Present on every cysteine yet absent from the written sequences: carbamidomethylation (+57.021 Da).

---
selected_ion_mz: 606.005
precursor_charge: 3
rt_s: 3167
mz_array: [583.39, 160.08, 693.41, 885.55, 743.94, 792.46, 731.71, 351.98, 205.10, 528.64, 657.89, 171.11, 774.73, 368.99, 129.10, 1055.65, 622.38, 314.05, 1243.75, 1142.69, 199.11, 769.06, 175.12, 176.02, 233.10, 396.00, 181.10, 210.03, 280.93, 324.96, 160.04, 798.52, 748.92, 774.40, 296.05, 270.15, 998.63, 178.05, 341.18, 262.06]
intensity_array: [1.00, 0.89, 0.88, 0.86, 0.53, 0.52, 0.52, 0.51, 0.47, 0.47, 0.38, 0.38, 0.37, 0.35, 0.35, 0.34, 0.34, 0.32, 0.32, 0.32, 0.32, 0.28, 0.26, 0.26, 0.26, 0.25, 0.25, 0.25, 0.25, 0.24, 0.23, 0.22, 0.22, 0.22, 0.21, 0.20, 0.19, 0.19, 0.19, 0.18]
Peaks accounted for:
int. GI	171.11
y1	175.12
int. TP-H2O	181.10
int. TP	199.11
a2	205.10
b2	233.10
int. PTA	270.15
int. PTAA	341.18
y16 3+	528.64
y5	583.39
y12 2+	622.38
y13 2+	657.89
y14 2+	693.41
y15 2+	743.94
y16 2+	792.46
y7	798.52
y8	885.55
y9	998.63
y10	1055.65
y11	1142.69
y12	1243.75
Match: MTPTAATSGISSKPVLVR (confidence 99%)
Chemical formula: C78H138N22O25S
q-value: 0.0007
Protein: MADF domain-containing protein (Dvir\GJ13939, B4LIE3)
Order not shown by the fragments: M1-T2, S12-K13, P14-V17

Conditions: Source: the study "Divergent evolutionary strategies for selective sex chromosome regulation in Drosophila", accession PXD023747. Organism of origin: Drosophila virilis. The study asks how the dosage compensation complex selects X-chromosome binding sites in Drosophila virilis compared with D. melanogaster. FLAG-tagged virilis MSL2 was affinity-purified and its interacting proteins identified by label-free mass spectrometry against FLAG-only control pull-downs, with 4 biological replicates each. Recorded for this sample: treatment: FLAG pull-down of MSL2vir-FLAG; extract: anti-FLAG affinity purification, on-bead tryptic digest. Digestion: trypsin. Precursors were fragmented using HCD; instrument: Q Exactive HF.